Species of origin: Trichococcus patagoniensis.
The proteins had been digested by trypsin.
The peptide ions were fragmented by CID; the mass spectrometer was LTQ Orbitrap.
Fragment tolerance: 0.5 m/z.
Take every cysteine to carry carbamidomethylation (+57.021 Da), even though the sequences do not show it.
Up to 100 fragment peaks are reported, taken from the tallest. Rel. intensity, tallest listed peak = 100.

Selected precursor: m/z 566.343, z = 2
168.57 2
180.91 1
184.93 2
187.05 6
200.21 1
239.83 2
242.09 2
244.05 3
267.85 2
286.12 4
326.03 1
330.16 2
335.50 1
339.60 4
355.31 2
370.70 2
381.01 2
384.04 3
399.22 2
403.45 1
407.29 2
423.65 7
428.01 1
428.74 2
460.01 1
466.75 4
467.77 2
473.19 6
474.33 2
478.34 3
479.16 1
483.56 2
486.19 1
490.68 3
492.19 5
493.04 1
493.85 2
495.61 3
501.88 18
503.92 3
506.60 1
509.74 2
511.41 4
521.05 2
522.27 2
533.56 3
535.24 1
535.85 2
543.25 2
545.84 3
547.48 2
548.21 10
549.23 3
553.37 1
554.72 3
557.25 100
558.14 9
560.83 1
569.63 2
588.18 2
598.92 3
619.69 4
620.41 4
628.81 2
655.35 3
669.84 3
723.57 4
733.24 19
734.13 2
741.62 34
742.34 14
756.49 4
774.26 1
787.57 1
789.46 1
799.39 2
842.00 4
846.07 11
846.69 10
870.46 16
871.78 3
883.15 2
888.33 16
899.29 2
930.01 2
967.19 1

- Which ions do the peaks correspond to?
  y(2) +PK = 244.05, y(4) +TF = 492.19, y(5) +K = 620.41, y(6) +L = 733.24, y(7) +I = 846.69, y(9)^2 +GV = 501.88, b(2) +EG = 187.05, b(3) +V = 286.12, b(4) +I = 399.22, b(7) +LKT = 741.62, b(8) +F = 888.33, b(8)-H2O = 870.46, precursor-H2O^2 = 557.25, y(4)+i = 493.04, y(6)+i = 734.13

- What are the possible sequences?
  EGVILKTFPK, probability 0.99